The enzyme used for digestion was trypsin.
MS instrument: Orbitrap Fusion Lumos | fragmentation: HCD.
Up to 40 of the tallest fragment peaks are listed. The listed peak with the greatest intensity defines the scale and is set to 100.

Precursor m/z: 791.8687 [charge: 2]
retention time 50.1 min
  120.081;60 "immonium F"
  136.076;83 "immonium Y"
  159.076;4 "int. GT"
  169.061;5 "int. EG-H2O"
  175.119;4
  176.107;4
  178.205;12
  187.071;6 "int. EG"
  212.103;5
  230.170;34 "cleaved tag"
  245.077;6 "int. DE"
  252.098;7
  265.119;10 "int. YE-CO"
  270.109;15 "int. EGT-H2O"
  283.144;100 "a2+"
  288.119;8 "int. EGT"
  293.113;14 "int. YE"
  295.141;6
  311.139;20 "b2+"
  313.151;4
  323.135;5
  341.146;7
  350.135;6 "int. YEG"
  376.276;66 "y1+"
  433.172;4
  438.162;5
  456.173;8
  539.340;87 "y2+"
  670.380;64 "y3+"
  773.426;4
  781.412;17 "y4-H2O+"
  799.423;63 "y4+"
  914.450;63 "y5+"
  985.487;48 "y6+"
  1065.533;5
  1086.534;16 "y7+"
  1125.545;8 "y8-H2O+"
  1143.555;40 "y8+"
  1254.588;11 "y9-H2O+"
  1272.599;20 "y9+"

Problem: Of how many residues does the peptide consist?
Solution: Residues: 11.

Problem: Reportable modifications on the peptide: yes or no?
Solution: Yes, the peptide bears a TMT 6/10/11-plex tag on K11.

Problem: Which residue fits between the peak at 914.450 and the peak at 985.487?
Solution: The separation is 71.037, consistent with alanine (A) at residue mass 71.037.

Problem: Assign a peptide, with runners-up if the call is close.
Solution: FYEGTADEMYK(+229.16) (near certain, 99%)

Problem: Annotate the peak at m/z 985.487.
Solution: The identity of the m/z 985.487 peak is y6+: the last 6 residues (ADEMYK), charge 1+.